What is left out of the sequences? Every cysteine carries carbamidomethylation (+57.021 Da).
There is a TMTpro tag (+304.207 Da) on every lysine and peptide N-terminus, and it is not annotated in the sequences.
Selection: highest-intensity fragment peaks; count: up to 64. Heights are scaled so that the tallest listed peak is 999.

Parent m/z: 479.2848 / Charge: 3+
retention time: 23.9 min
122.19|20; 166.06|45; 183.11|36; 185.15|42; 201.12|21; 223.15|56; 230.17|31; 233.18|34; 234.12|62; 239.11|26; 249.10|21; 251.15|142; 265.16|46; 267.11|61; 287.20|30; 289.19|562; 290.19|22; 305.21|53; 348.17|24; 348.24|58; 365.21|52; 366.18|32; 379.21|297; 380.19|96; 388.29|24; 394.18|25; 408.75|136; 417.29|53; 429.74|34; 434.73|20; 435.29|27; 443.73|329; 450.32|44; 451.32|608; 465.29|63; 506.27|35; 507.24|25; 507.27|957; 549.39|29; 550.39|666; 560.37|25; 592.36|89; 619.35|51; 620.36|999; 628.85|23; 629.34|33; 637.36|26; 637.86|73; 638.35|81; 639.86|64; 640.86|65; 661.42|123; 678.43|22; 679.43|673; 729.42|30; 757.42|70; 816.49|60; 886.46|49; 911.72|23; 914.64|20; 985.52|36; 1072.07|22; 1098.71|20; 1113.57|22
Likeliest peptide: SDLHEVK
Posterior probability: 0.98
Formula: C51[13C]14H108N12[15N]4O19 | Monoisotopic mass: 1434.8328 Da | Mass error: -0.1 ppm | Matched intensity: 74% | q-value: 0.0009 | Protein: Mitochondrial Rho GTPase 1 (Rhot1, Q8BG51) | Species: Mus musculus | Precursor neutral mass: 1434.833 Da
Interpreted peaks: 620.36 is b3 | 507.27 is b2 | 679.43 is y3 | 550.39 is y2 | 451.32 is y1 | 443.73 is b5^2 | 379.21 is b4^2 | 251.15 is int(LH) | 408.75 is y4^2 | 661.42 is y3-H2O | 380.19 is int(LHE) | 592.36 is a3 | 757.42 is b4 | 465.29 is y5^2 | 267.11 is int(HE) | 816.49 is y4 | 223.15 is int(LH-CO) | 305.21 is intact tag | 886.46 is b5 | 985.52 is b6 | 366.18 is int(DLH) | 729.42 is a4 | 239.11 is int(HE-CO) | 249.10 is int(HE-H2O) | 434.73 is b5-H2O^2

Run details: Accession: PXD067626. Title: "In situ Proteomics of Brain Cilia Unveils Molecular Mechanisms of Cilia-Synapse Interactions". Taxonomy: Mus musculus. Recorded for this sample: extract: streptavidin-enriched biotinylated proteins; fraction: fraction 4. Digestion: trypsin. Fragmentation = HCD.